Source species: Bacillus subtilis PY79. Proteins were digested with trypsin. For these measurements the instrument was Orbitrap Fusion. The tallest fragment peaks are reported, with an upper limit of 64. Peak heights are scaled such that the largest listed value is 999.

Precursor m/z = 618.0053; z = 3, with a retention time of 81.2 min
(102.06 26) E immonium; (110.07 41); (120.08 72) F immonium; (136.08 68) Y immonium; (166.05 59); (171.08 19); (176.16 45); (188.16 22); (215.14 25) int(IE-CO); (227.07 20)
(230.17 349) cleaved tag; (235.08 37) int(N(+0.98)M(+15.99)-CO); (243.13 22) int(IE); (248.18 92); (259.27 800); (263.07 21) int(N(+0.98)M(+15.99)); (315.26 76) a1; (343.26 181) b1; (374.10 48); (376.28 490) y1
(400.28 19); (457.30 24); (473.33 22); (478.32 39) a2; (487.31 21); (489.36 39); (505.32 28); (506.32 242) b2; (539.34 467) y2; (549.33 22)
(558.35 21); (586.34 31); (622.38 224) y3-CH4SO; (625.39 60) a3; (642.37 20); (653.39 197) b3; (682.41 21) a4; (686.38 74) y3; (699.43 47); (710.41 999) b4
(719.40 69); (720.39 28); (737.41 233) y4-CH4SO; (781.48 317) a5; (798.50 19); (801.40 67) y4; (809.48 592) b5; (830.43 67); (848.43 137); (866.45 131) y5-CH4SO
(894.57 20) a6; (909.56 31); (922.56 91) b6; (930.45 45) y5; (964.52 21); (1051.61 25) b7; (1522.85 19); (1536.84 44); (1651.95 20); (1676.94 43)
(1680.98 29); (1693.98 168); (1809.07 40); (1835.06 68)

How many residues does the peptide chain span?
It contains 11 residues.

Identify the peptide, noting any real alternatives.
(+229.16)-LYFGVIEN(+0.98)M(+15.99)YK(+229.16), probability 0.99